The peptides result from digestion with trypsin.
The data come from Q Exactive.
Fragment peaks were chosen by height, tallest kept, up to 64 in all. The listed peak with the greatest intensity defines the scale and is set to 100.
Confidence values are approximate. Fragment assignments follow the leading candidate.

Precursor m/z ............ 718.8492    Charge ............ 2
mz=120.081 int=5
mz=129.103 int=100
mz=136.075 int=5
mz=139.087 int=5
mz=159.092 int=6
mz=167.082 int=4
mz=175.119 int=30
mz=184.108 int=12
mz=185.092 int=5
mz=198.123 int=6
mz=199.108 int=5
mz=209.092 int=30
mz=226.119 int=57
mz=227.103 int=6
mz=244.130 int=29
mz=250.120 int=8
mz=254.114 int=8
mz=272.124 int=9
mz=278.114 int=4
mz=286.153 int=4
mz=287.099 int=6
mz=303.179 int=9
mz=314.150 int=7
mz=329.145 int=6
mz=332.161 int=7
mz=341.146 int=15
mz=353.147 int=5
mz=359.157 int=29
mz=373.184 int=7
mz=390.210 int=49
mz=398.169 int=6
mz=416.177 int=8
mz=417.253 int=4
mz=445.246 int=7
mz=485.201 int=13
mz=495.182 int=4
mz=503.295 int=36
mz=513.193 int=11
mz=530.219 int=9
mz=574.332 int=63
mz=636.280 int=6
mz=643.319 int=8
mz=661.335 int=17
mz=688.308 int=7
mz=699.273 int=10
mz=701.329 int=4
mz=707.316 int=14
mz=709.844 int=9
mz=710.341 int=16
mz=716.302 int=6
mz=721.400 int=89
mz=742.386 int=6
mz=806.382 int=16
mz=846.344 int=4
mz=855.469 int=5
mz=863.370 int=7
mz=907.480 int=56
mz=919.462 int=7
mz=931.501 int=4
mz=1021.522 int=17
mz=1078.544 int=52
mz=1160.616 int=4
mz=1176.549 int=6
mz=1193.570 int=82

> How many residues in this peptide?
12 residues in total.

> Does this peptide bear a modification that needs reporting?
None to report.

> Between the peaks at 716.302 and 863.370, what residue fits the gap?
The residue matching the gap of 147.068 is phenylalanine (F), residue mass 147.068.

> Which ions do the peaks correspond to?
- 721.400: y6+
- 1193.570: y10+
- 574.332: y5+
- 226.119: b2-H2O+
- 907.480: y7+
- 1078.544: y9+
- 390.210: y3+
- 503.295: y4+
- 175.119: y1+
- 359.157: b3+
- 244.130: b2+
- 1021.522: y8+
- 661.335: y11++
- 710.341: prec-NH3++
- 341.146: b3-H2O+
- 513.193: b5-NH3+
- 699.273: b6-NH3+
- 709.844: prec-H2O++
- 530.219: b5+
- 303.179: y2+
- 416.177: b4+
- 688.308: a6+
- 373.184: y3-NH3+
- 863.370: b7+
- 398.169: b4-H2O+
- 716.302: b6+
- 227.103: b2-NH3+
- 1176.549: y10-NH3+
- 159.092: W immonium
- 287.099: internal-DGN
- 120.081: F immonium
- 846.344: b7-NH3+
- 286.153: y2-NH3+

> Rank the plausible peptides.
DKDGNWFALSQR
Match confidence: very strong, 99%
Likely co-fragmented peptide: ADPSFIVAAEM[+15.9949]NR, 2+, precursor 718.85. Ions: y5+ 636.280, y6+ 707.316, y7+ 806.382, y8+ 919.462